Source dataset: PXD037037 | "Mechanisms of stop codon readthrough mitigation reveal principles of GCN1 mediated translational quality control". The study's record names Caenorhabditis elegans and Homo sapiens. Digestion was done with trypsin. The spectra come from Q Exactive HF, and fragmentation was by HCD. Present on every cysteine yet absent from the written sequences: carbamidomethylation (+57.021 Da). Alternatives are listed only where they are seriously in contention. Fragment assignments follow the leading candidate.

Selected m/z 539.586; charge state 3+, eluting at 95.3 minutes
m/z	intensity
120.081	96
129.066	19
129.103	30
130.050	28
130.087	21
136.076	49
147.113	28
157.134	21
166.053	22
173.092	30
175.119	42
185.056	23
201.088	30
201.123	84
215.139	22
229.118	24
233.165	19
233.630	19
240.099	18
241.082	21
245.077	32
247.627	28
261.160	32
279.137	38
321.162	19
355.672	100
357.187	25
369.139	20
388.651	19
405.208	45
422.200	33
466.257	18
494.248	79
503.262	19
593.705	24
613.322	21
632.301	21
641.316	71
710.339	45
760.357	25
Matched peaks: 175.119: y1 | 201.123: a2 | 229.118: b2 | 357.187: y3-NH3 | 503.262: y4 | 632.301: y5 | 710.339: b6-H2O | 760.357: y6
Best hit: DLEEQLEQEEQAR
ID confidence: 0.90
Chemical formula: C65H105N19O29
Theoretical neutral mass: 1615.7326 Da
Intensity explained: 21%
Bonds covered: 5 of 12
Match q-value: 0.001
Species: Caenorhabditis elegans
Neutral mass: 1615.736 Da